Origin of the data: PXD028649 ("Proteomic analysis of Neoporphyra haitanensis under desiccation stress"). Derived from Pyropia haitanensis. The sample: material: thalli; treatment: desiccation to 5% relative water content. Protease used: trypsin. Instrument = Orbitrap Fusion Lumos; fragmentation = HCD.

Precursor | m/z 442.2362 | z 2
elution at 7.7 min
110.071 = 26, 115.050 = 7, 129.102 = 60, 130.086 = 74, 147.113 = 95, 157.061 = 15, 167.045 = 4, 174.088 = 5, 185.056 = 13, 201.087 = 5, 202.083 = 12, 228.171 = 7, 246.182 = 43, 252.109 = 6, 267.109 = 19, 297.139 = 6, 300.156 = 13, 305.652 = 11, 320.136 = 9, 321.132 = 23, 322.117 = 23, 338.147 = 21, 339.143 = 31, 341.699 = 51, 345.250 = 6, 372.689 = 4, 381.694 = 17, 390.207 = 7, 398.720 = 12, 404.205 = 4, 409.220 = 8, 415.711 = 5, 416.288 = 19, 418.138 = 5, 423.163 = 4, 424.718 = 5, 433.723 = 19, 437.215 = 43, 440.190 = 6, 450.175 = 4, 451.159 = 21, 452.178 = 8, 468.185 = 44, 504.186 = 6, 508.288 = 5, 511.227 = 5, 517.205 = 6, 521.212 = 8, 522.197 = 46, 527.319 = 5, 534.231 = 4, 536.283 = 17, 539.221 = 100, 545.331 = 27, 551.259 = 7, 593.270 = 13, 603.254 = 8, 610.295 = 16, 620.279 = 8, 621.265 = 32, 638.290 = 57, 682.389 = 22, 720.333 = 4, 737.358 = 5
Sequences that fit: {"SNHEAVVK": "confident, 99%"}
Modifications: none | Elemental formula: C37H62N12O13 | Calculated monoisotopic mass: 882.4559 Da | Precursor mass error: +2.2 ppm | Share of listed intensity explained: 86% | Cleavages seen: 7 of 7 | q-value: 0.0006 | Measured neutral mass: 882.458 Da | Peptide ends: one end was not made by the enzyme | Order taken from the database: none
Matched peaks:
y1: 147.113
y2: 246.182
y3: 345.250
y4: 416.288
y5: 545.331
y6: 682.389
y6(2+): 341.699
y7(2+): 398.720
b2: 202.083
b3: 339.143
b4: 468.185
b5: 539.221
b6: 638.290
b7: 737.358
y1-H2O: 129.102
y1-NH3: 130.086
y2-H2O: 228.171
y5-H2O: 527.319
y7-NH3(2+): 390.207
b2-NH3: 185.056
b3-H2O: 321.132
b3-NH3: 322.117
b4-H2O: 450.175
b4-NH3: 451.159
b5-H2O: 521.212
b5-NH3: 522.197
b6-H2O: 620.279
b6-NH3: 621.265
b7-NH3: 720.333
a2: 174.088
a4: 440.190
a5: 511.227
a6: 610.295
prec-NH3(2+): 433.723
internal EA: 201.087
internal NH: 252.109
internal HE: 267.109
internal EAV: 300.156
internal HEA-H2O: 320.136
internal HEA: 338.147
internal HEAV: 437.215
Imm-H: 110.071